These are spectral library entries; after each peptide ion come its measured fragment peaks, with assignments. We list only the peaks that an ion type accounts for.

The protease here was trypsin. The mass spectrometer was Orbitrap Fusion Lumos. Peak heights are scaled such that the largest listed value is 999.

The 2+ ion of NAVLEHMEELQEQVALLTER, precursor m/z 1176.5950
110.07 ... 231 [immonium H], 158.09 ... 264 [a2], 175.12 ... 371 [y1], 186.09 ... 460 [b2], 249.10 ... 108 [int(EH-H2O)],
267.11 ... 109 [int(EH)], 269.11 ... 140 [int(HM)], 285.16 ... 999 [b3], 380.14 ... 94 [int(EHM-H2O)], 380.19 ... 131 [int(LEH)],
398.15 ... 138 [int(EHM)], 398.24 ... 191 [b4], 405.21 ... 181 [y3], 518.29 ... 209 [y4], 527.19 ... 153 [int(EHME)],
527.28 ... 141 [b5], 631.38 ... 132 [y5], 636.35 ... 186 [a6], 664.34 ... 571 [b6], 702.42 ... 326 [y6],
795.38 ... 183 [b7], 801.48 ... 132 [y7], 913.47 ... 172 [y15 2+], 924.43 ... 243 [b8], 929.54 ... 435 [y8],
1053.47 ... 364 [b9], 1058.59 ... 467 [y9], 1186.63 ... 776 [y10], 1299.72 ... 652 [y11], 1428.77 ... 268 [y12],
1557.80 ... 348 [y13], 1688.85 ... 342 [y14], 1825.91 ... 388 [y15], 2352.20 ... 572 [prec]
Probability: 99%

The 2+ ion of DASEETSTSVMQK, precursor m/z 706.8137
102.05 ... 78 [immonium E], 129.10 ... 83 [y1-H2O], 130.09 ... 82 [y1-NH3], 147.11 ... 181 [y1], 159.08 ... 716 [a2],
171.08 ... 94 [int(TS-H2O)], 187.07 ... 595 [b2], 189.09 ... 286 [int(TS)], 199.07 ... 229 [int(SE-H2O)], 217.08 ... 458 [int(SE)],
241.08 ... 62 [int(EE-H2O)], 246.11 ... 72 [a3], 256.09 ... 389 [b3-H2O], 257.16 ... 178 [y2-H2O], 258.14 ... 286 [y2-NH3],
259.09 ... 107 [int(EE)], 260.11 ... 180 [int(MQ)], 274.10 ... 286 [b3], 275.17 ... 269 [y2], 328.11 ... 97 [int(SEE-H2O)],
346.12 ... 251 [int(SEE)], 385.13 ... 244 [b4-H2O], 403.14 ... 67 [b4], 406.21 ... 714 [y3], 505.28 ... 194 [y4],
514.17 ... 68 [b5-H2O], 592.31 ... 377 [y5], 693.36 ... 350 [y6], 698.30 ... 77 [prec-NH3 2+], 780.39 ... 724 [y7],
881.44 ... 999 [y8], 992.47 ... 252 [y9-H2O], 1010.48 ... 784 [y9], 1139.52 ... 252 [y10], 1208.54 ... 77 [y11-H2O],
1226.55 ... 217 [y11]
Probability: 99%

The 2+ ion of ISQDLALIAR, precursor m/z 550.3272
101.07 ... 149 [immonium Q], 173.13 ... 176 [a2], 175.12 ... 120 [y1], 183.11 ... 26 [b2-H2O], 198.09 ... 28 [int(SQ-H2O)],
201.12 ... 135 [b2], 216.10 ... 115 [int(SQ)], 244.09 ... 79 [int(QD)], 246.16 ... 160 [y2], 300.16 ... 50 [int(DLA)],
311.17 ... 48 [b3-H2O], 331.12 ... 218 [int(SQD)], 342.21 ... 28 [y3-NH3], 359.24 ... 243 [y3], 413.24 ... 40 [int(DLAL)],
444.21 ... 106 [b4], 472.32 ... 373 [y4], 543.36 ... 729 [y5], 656.44 ... 550 [y6], 771.47 ... 971 [y7],
881.52 ... 442 [y8-H2O], 882.51 ... 116 [y8-NH3], 899.53 ... 566 [y8], 968.55 ... 77 [y9-H2O], 969.54 ... 116 [y9-NH3],
986.56 ... 999 [y9]
Probability: 99%